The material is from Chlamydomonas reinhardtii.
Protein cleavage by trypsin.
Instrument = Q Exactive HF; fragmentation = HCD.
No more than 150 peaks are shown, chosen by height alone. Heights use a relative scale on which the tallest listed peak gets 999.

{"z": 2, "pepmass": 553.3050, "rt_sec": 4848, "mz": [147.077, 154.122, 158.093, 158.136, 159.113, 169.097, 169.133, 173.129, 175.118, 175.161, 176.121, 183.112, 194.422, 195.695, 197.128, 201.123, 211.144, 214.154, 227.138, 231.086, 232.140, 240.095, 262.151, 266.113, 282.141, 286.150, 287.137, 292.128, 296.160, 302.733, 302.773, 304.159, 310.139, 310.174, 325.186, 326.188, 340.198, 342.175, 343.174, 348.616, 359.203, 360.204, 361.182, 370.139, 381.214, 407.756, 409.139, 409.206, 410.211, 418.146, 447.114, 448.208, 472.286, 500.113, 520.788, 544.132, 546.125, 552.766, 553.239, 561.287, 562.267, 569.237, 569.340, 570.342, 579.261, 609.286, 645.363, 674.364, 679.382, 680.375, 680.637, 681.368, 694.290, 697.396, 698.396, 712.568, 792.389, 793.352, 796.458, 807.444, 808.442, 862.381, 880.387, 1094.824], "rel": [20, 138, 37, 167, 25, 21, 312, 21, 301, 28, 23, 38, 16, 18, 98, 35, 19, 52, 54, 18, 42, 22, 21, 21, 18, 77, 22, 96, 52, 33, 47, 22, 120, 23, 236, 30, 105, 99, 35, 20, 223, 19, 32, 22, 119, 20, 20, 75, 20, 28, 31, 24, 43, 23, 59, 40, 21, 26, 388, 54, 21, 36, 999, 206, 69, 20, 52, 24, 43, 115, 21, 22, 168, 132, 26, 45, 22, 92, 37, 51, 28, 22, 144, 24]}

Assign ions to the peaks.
[(175.118, "y(1) +R"), (262.151, "y(2) +S"), (359.203, "y(3) +P"), (472.286, "y(4) +L"), (569.340, "y(5) +P"), (697.396, "y(6) +Q"), (796.458, "y(7) +V"), (310.139, "b(3) +(-17.03)-QTP"), (409.206, "b(4) +V"), (158.093, "y(1)-NH3"), (342.175, "y(3)-NH3"), (679.382, "y(6)-H2O"), (680.375, "y(6)-NH3"), (340.198, "y(6)-H2O^2"), (292.128, "b(3)-H2O"), (282.141, "a(3)"), (381.214, "a(4)"), (169.133, "internal PV-CO"), (197.128, "internal PV"), (211.144, "internal PL"), (325.186, "internal PVQ"), (176.121, "y(1) isotope"), (326.188, "internal PVQ isotope"), (360.204, "y(3) isotope"), (410.211, "b(4) isotope"), (570.342, "y(5) isotope"), (698.396, "y(6) isotope")]

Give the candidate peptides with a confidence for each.
(-17.03)-QTPVQPLPSR
Confidence: 99%
Not ruled out: n/a

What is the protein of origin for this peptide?
Uncharacterized protein (CHLRE_10g454200v5, A0A2K3DBD7), residues 94 to 103.

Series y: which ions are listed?
y1, y2, y3, y4, y5, y6 and y7.

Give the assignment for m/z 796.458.
m/z: 796.458 | Ion: y(7) | Description: the last 7 residues (VQPLPSR), charge 1+